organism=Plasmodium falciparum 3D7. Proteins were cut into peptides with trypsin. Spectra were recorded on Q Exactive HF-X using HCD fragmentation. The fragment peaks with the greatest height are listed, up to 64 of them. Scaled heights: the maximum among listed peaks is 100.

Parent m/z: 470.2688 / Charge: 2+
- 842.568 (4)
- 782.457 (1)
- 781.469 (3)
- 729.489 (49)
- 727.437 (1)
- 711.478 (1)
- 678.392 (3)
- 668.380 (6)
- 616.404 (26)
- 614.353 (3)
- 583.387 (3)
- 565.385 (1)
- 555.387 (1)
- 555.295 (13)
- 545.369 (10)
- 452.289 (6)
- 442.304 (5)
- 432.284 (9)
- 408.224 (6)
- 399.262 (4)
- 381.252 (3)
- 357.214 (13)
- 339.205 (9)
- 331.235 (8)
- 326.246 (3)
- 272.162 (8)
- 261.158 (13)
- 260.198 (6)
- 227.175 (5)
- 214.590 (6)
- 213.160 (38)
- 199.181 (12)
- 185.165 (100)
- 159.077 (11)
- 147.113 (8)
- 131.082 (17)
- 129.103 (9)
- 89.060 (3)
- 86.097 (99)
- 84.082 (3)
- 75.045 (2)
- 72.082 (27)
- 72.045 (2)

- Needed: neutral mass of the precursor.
  938.523 Da = 2 × (m/z − 1.00728).

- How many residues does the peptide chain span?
  8 amino acid residues.

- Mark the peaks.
  86.097 imm L/I, 131.082 a2, 261.158 y2, 555.295 y4, 159.077 b2, 129.103 y1-18, 147.113 y1, 272.162 b3, 408.224 y3, 668.380 y5, 84.082 imm K-17, 781.469 y6

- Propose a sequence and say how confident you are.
  SALIFFNK
Estimated probability: 0.99

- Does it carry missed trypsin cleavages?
  There are none.

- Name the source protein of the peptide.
  Serine hydroxymethyltransferase (SHMT, Q8I566), residues 244 to 251.